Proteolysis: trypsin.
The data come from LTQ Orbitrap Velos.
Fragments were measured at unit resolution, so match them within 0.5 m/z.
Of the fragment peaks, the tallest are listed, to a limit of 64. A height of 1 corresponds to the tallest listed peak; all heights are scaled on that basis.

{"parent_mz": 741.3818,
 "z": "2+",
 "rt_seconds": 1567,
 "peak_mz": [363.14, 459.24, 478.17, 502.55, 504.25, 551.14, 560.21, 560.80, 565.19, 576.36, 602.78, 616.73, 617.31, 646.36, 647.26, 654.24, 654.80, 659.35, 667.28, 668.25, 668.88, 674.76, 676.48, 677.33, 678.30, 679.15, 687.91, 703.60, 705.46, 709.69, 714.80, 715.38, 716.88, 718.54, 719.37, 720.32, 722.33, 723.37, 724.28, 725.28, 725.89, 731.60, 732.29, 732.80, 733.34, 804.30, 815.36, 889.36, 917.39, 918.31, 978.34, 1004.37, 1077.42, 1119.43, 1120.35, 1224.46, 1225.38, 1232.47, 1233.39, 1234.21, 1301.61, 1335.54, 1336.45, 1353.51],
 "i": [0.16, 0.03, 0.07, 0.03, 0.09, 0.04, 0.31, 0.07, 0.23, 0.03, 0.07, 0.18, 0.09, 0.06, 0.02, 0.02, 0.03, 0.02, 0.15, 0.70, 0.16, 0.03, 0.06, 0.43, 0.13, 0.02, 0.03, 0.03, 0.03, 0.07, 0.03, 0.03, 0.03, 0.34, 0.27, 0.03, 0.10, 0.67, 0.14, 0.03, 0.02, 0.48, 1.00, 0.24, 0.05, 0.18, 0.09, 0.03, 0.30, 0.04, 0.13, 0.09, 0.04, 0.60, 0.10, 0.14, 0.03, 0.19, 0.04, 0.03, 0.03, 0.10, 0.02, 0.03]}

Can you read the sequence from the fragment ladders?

For the precursor at m/z 741.3818 in charge state 2+, the neutral mass is 1480.749 Da.

y series read C-terminus first; origin at water plus a proton (19.018):
y 363.14: +344.12 = residues not identified by this step
y 478.17: +115.03 = D
y 565.19: +87.02 = S
y 815.36: +250.17 = a gap (could be C + F, or C + M(+15.99), or H + L/I, or S + Y, in either order)
y 978.34: +162.98 = Y
y 1077.42: +99.08 = V
y 1224.46: +147.04 = F
Subtracting the last y ion from MH+: 257.30 = a gap (could be A + W, or E + K/Q, or R + T, in either order)

b series, read from the N-terminus, starting from a proton (1.007):
b 504.25: +503.24 = residues not identified by this step
b 667.28: +163.03 = Y
b 804.30: +137.02 = H
b 917.39: +113.09 = L/I
b 1004.37: +86.98 = S
b 1119.43: +115.06 = D
b 1232.47: +113.04 = L/I
b 1335.54: +103.07 = C
Difference between MH+ less water and the last b ion: 128.21 = K/Q

Putting the steps together: [257.30 Da]FVYHLSDLC(K/Q). This is not a full sequence. Leu and Ile weigh the same, so both are written L.

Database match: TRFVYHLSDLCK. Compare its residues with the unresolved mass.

257.30 Da is TR, whose residues add up to 257.149.
Peptide mass: 1480.750 Da (calculated).

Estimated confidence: 99%
Assignments: y_3 363.14, y_4 478.17, y_5 565.19, y_7 815.36, y_8 978.34, y_9 1077.42, y_10 1224.46, b_4 504.25, b_5 667.28, b_6 804.30, b_7 917.39, b_8 1004.37, b_9 1119.43, b_9²⁺ 560.21, b_10 1232.47, b_10²⁺ 616.73, b_11 1335.54, b_11²⁺ 668.25, a_7 889.36, parent-H2O²⁺ 732.29, b_7 iso1 918.31, b_9 iso1 1120.35, y_10 iso1 1225.38, b_10 iso1 1233.39, b_11 iso1 1336.45